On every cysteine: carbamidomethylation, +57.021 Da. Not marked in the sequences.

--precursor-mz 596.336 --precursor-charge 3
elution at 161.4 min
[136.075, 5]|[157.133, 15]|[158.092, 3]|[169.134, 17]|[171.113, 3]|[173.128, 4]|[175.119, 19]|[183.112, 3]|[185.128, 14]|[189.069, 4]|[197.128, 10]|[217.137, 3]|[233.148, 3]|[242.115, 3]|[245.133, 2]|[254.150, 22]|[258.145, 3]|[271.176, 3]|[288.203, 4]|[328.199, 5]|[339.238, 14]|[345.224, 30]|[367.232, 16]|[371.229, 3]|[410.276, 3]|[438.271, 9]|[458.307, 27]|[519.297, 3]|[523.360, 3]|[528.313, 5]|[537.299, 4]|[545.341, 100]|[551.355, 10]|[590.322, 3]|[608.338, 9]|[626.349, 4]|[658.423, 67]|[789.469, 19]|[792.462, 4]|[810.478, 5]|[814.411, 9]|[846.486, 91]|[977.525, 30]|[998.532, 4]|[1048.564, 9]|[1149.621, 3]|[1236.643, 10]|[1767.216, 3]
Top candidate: IAPVGISTAMGMISLGLR
Match confidence: firm, 99%
Chemical formula: C78H139N21O22S2; Theoretical neutral mass: 1785.9845 Da; Intensity explained: 90%; Bonds covered: 14 of 17; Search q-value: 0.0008; Measured neutral mass: 1785.986 Da; Termini: one end was not made by the enzyme; Residues the ladder does not order: I1-A2, P3-G5
Ion assignments: a2+ (157.133) | y1-NH3+ (158.092) | int(PV-CO) (169.134) | int(GI) (171.113) | y1+ (175.119) | b2+ (185.128) | int(MG) (189.069) | int(PV) (197.128) | int(MI-CO) (217.137) | int(MI) (245.133) | int(PVG) (254.150) | int(GIS) (258.145) | y2-NH3+ (271.176) | y2+ (288.203) | y3-NH3+ (328.199) | y3+ (345.224) | int(PVGI) (367.232) | int(ISLG) (371.229) | a5+ (410.276) | b5+ (438.271) | y4+ (458.307) | a6+ (523.360) | y5-NH3+ (528.313) | y5+ (545.341) | b6+ (551.355) | y6+ (658.423) | y7+ (789.469) | b9-H2O+ (792.462) | b9+ (810.478) | y8+ (846.486) | y9+ (977.525) | b11+ (998.532) | y10+ (1048.564) | y11+ (1149.621) | y12+ (1236.643)

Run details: Proteins were digested with trypsin. Note that the instrument was Q Exactive Plus.